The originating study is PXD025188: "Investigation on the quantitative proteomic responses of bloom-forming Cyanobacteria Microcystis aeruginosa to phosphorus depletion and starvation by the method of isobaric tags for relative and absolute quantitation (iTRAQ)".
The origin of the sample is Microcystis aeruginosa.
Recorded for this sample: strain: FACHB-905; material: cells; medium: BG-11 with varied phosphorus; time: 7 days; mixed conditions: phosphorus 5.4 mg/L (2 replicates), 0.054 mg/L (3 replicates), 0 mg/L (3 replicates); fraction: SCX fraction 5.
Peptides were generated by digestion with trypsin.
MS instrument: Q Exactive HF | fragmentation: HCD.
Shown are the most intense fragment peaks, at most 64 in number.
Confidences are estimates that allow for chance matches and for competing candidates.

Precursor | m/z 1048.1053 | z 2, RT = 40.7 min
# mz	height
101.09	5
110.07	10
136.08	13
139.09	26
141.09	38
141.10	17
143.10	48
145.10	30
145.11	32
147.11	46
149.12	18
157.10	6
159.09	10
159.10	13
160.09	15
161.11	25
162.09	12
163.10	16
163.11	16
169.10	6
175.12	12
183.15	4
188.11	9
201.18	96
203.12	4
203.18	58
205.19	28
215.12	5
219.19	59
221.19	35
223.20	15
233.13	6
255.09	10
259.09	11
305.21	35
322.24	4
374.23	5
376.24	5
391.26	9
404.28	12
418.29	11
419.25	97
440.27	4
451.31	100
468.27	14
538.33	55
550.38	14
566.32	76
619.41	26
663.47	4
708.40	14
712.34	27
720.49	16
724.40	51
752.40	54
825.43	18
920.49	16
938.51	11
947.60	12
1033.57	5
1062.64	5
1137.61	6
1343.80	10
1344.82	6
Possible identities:
* [+304.2054]-NFWPAIN[+0.9840]NIGLVK[+304.2054], 90%
* [+304.2054]-NFWPAINN[+0.9840]IGLVK[+304.2054], 5%
Positional isomers that this scan does not fully resolve.
Elemental formula: C85[13C]14H155N23[15N]2O24; Calculated monoisotopic mass: 2094.2087 Da; Intensity explained: 39%; Order not shown by the fragments: P4-A5, N8-I9
Identified fragments under the best match: 451.31 y1 | 550.38 y2 | 663.47 y3 | 720.49 y4 | 947.60 y6 | 1062.64 y7 | 1343.80 y10 | 419.25 b1 | 566.32 b2 | 752.40 b3 | 920.49 b5 | 1033.57 b6 | 391.26 a1 | 538.33 a2 | 724.40 a3 | 159.09 imm(W) | 305.21 tag ion